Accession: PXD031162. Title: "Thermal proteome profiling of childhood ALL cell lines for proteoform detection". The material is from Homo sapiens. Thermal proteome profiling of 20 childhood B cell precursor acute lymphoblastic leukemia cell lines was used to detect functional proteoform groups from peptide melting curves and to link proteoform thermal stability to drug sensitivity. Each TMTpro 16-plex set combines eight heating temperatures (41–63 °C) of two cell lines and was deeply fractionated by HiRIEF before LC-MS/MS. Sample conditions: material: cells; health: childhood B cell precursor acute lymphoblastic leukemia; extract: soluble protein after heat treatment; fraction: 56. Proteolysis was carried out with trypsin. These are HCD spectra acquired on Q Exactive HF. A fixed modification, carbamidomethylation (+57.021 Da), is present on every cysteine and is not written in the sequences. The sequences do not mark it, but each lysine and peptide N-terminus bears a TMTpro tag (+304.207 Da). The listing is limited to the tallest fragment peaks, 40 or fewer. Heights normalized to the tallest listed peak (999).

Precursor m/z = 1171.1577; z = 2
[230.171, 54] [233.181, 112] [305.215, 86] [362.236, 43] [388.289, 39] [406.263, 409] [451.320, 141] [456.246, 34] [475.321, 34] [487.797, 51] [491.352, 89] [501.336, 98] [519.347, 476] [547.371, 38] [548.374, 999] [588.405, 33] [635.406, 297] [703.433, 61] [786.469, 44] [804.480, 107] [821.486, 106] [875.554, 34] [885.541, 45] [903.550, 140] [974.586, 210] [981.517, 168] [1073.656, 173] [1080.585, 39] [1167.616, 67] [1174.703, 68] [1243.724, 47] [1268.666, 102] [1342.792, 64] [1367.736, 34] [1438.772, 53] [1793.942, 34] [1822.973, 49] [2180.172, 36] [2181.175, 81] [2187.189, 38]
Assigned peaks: y2 at 548.374; b2 at 519.347; b1 at 406.263; y3 at 635.406; b7 at 974.586; b8 at 1073.656; y5 at 981.517; y1 at 451.320; b6 at 903.550; b5 at 804.480; y4 at 821.486; y8 at 1268.666; b2-18 at 501.336; a2 at 491.352; cleaved tag at 305.215; b9 at 1174.703; y7 at 1167.616; b11-18 at 1342.792; b4 at 703.433; y10 at 1438.772; y14 at 1822.973; b10-18 at 1243.724; b6-18 at 885.541; b5-18 at 786.469; y6 at 1080.585; y9 at 1367.736; a6 at 875.554; int PSTVA at 456.246; b14 at 1793.942; a3 at 588.405
Leading candidate: TLPSTVAVTSVCWSPK
Est. probability: 99%
Modifications: only the fixed ones | Monoisotopic mass: 2340.3008 Da | Error: -0.0 ppm | Matched intensity: 89% | Backbone bonds with an ion: 14 of 15 | Species: Homo sapiens | Specificity: one end was not made by the enzyme | Stretches of unproven order: P3-S4